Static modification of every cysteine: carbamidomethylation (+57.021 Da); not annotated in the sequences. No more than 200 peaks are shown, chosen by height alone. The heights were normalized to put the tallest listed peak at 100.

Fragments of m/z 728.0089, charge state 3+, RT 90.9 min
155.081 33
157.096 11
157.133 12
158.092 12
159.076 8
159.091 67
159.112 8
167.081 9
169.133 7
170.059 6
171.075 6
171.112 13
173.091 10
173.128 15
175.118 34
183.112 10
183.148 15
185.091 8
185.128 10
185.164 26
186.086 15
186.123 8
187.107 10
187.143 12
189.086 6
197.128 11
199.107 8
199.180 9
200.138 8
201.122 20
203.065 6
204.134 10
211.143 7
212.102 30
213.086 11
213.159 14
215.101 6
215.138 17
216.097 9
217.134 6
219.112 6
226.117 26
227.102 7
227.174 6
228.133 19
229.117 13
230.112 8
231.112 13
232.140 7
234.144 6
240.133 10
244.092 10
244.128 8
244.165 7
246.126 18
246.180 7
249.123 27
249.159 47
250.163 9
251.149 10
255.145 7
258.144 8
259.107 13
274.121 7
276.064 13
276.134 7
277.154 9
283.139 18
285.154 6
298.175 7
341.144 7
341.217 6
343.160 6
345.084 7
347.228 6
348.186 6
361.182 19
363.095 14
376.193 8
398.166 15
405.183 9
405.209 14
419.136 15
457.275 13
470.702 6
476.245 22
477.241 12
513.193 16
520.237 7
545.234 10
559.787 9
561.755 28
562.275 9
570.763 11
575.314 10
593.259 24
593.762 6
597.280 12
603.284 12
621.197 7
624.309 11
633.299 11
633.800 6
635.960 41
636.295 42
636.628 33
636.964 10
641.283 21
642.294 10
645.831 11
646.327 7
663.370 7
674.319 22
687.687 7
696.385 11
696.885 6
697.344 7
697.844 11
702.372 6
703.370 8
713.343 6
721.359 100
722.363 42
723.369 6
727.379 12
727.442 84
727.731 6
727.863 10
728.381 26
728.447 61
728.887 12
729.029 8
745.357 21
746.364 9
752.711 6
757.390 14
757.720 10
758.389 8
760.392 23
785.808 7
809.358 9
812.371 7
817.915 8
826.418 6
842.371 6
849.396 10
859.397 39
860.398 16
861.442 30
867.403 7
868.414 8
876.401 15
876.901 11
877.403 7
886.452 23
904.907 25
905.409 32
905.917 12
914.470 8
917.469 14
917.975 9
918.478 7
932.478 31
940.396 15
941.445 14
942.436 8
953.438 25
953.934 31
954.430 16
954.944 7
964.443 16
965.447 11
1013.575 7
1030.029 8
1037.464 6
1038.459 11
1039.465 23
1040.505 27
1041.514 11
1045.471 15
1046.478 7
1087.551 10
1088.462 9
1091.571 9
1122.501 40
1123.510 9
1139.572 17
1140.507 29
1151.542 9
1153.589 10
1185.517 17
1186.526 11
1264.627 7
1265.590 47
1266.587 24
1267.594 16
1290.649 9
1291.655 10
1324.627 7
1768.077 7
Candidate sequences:
- YIPGGADDKPGFGADPFTGSGR, probability 90%
Modified residues: none
Monoisotopic mass: 2181.0127 Da
Explained intensity: 32%
Bond coverage: 14 of 21
Species: Sparus aurata
Measured neutral mass: 2181.005 Da
Residues whose order the peaks leave open: Y1-I2, G5-A6, P10-F12, G13-D15, G19-S20
Peak assignments: y1-17 (158.092) | y1 (175.118) | int GGA (186.086) | int PGG (212.102) | y2 (232.140) | int GAD (244.092) | a2 (249.159) | a2+i (250.163) | int FGA (276.134) | b2 (277.154) | int PGGA (283.139) | int GADP (341.144) | y7^2 (361.182) | y4 (376.193) | int PGGAD (398.166) | y5 (477.241) | int PGGADD (513.193) | int PGFGAD (545.234) | y6 (624.309) | y13^2 (633.299) | y13^2+i (633.800) | y20^3 (635.960) | y20^3+i (636.295) | y20^3+2i (636.628) | y20^3+3i (636.964) | b7 (674.319) | y14^2 (697.344) | y14^2+i (697.844) | y7 (721.359) | y7+i (722.363) | y7+2i (723.369) | y16^2 (812.371) | y18-18^2 (867.403) | y18^2 (876.401) | y18^2+i (876.901) | y18^2+2i (877.403) | y19^2 (904.907) | y19^2+i (905.409) | y19^2+2i (905.917) | y20^2 (953.438) | y20^2+i (953.934) | y20^2+2i (954.430) | y10 (964.443) | y10+i (965.447) | y13 (1265.590) | y13+i (1266.587) | y13+2i (1267.594)

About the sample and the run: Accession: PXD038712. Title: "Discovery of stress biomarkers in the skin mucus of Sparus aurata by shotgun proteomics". Organism of origin: Sparus aurata. Proteins were digested with trypsin. The instrument used was Q Exactive.